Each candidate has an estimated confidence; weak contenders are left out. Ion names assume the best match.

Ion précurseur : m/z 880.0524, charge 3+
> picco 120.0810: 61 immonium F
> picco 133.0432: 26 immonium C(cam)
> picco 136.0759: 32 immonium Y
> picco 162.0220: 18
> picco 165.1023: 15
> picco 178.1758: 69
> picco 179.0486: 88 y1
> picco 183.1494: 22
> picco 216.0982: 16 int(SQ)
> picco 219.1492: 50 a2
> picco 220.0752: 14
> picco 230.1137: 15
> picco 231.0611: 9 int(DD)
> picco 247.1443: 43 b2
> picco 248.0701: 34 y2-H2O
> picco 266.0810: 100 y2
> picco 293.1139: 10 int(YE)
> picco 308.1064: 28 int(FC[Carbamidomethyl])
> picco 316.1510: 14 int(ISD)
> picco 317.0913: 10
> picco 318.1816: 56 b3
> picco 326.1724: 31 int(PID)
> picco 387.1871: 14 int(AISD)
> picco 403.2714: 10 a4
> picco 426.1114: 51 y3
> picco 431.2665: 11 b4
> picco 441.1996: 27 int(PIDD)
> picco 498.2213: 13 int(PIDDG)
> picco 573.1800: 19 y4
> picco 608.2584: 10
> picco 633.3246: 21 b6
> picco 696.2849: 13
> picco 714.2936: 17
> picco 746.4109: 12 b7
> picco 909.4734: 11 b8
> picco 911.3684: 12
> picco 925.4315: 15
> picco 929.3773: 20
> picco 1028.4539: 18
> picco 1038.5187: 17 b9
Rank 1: FVAISDLYEPIDDGSESQVFC[Carbamidomethyl]SC[Carbamidomethyl]
Estimated confidence: 99%
Also possible: none
Monoisotopic mass: 2637.1251 Da
Precursor error: +3.9 ppm
Share of listed intensity explained: 75%
Bonds covered: 11 of 22
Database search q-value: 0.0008
Residues the ladder does not order: F1-V2, S5-D6, P10-V19

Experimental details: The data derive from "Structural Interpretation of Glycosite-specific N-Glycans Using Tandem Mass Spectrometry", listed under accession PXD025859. Experimental condition: organism: Mus musculus; material: brain; treatment: untreated; extract: MAX glycopeptide enrichment. The proteins had been digested by trypsin. Note that the data were acquired on Orbitrap Fusion Lumos with HCD fragmentation.